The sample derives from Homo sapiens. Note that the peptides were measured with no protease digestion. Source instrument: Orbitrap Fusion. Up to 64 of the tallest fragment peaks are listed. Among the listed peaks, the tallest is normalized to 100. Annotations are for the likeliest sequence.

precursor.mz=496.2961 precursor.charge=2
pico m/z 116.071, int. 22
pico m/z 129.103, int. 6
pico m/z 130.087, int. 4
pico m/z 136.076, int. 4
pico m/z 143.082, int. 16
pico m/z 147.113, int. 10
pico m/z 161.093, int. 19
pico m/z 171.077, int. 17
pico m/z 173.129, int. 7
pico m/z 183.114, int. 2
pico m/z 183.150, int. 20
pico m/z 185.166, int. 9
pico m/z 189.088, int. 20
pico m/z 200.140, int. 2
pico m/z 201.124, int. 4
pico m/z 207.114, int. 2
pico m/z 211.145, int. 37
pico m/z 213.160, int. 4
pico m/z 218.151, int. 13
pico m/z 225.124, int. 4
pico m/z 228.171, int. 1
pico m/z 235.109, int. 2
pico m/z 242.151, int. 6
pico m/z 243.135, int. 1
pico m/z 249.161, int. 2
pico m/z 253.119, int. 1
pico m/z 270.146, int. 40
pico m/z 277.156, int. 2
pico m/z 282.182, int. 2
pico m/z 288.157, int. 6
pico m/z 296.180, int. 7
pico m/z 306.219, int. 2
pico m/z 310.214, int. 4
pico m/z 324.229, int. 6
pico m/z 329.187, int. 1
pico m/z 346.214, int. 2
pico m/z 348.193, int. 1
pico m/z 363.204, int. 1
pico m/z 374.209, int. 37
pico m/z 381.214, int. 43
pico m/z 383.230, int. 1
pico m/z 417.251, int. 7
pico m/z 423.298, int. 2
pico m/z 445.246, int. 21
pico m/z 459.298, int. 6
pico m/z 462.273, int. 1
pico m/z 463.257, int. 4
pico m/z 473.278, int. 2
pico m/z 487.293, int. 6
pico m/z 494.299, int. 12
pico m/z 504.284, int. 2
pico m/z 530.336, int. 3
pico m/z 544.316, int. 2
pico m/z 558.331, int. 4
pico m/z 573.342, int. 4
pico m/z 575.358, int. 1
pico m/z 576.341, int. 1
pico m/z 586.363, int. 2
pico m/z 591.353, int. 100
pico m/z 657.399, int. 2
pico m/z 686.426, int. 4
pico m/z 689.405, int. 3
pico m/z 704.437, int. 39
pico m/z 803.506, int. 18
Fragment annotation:
591.353	y(5)
381.214	y(3)
270.146	b(3)-H2O
704.437	y(6)
374.209	int(PLY)
211.145	int(LP)
445.246	int(PLYA)
189.088	b(2)
183.150	int(LP-CO)
161.093	a(2)
803.506	y(7)
171.077	b(2)-H2O
218.151	y(2)
494.299	y(4)
147.113	y(1)
185.166	int(VL-CO)
296.180	y(5)++
129.103	y(1)-H2O
487.293	p-H2O++
288.157	b(3)
324.229	int(LPL)
136.076	imm. Y
201.124	y(2)-NH3
213.160	int(VL)
310.214	int(VLP)
130.087	y(1)-NH3
277.156	int(LY)
235.109	int(YA)
423.298	int(VLPL)
200.140	y(2)-H2O
207.114	int(YA-CO)
249.161	int(LY-CO)
348.193	int(LYA)
383.230	b(4)-H2O
363.204	y(3)-H2O
Plausible peptides:
1. STVLPLYAK [99%]
Modified residues: none
Formula: C47H78N10O13
Calculated monoisotopic mass: 990.5750 Da
Precursor mass error: +2.7 ppm
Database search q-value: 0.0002
Measured neutral mass: 990.578 Da